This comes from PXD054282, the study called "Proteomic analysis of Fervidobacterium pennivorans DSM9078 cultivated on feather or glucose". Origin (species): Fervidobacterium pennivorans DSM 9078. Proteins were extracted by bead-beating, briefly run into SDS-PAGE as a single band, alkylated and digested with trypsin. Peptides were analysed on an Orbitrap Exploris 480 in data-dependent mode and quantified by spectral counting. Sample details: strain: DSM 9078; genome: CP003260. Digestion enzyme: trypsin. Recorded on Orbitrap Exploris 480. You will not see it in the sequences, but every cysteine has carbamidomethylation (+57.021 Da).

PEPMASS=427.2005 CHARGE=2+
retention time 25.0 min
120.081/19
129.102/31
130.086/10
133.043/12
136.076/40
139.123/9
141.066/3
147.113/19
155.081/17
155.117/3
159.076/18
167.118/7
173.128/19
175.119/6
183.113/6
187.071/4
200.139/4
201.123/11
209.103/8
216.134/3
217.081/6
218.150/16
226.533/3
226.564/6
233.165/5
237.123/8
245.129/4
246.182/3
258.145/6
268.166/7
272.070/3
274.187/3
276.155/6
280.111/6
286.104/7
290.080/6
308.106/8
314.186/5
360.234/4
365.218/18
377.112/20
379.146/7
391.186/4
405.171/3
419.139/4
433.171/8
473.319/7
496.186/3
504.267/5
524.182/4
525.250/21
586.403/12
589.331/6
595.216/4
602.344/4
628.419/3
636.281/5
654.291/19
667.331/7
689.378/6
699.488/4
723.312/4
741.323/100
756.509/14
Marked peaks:
- y1, 147.11
- y2, 276.16
- y3, 391.19
- y4, 504.27
- y5, 667.33
- b2, 187.07
- y1-18, 129.10
- y1-17, 130.09
- y2-18, 258.15
- a2, 159.08
- imm(Y), 136.08
Best hit: DAYLDEK, probability 98%
Modified residues: none
Calculated mass: 852.3865 Da
Matched intensity: 23%
Bond coverage: 5 of 6
Protein match: CRISPR system Cms endoribonuclease Csm3 (Ferpe_1552, H9UDM6)
Location: 111-117
Taxon: Fervidobacterium pennivorans
Neutral mass: 852.386 Da
Residues the ladder does not order: D1-A2
Probably co-isolated: ISECFAK (2+), giving b2 201.12, y2 218.15, y3 365.22, y4 525.25, y5 654.29, y6 741.32